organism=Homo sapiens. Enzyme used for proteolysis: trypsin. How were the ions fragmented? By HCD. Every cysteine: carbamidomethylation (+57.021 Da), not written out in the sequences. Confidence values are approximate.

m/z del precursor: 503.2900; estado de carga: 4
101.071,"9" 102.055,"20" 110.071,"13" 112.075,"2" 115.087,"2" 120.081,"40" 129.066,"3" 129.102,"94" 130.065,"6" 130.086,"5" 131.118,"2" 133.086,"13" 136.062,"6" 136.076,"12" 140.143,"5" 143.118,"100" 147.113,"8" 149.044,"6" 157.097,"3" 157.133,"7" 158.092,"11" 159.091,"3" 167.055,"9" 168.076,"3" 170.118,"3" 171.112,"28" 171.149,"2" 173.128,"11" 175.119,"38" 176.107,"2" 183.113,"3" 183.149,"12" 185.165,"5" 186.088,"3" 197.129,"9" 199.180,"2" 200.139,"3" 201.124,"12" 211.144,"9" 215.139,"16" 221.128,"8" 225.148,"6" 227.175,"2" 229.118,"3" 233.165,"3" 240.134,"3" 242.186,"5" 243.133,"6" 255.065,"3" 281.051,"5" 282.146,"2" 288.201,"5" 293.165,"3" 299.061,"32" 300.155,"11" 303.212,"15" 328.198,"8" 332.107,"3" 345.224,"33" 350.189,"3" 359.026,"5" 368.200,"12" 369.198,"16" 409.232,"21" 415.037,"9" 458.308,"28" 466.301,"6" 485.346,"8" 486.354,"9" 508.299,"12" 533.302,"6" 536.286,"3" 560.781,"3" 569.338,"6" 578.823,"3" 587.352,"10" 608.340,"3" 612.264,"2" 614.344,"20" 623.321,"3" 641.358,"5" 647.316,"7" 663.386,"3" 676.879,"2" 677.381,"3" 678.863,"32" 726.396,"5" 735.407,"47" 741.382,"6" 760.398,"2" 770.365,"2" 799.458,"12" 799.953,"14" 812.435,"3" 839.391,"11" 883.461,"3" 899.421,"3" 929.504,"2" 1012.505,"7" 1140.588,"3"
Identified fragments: 102.055 [Imm-E], 143.118 [a2], 158.092 [y1-NH3], 171.112 [b2], 175.119 [y1], 282.146 [b3-H2O], 288.201 [y2], 300.155 [b3], 328.198 [y3-NH3], 345.224 [y3], 458.308 [y4], 533.302 [y15+++], 569.338 [y5-H2O], 578.823 [y11++], 587.352 [y5], 614.344 [y12++], 641.358 [b12++], 676.879 [b13++], 677.381 [b13++ isotope], 678.863 [y13++], 726.396 [y14-H2O++], 735.407 [y14++], 799.458 [y15++], 799.953 [y15++ isotope], 929.504 [y9]
Plausible peptides:
1) GLELKLEAARAEAAELGLR [secure]
PTMs: none
Elemental formula: C87H152N26O28
Theoretical neutral mass: 2009.1269 Da
Mass error: +2.0 ppm
Matched intensity: 43%
Species: Homo sapiens
Observed mass: 2009.131 Da
Residues whose order the peaks leave open: G1-L2, A9-R10, A11-E12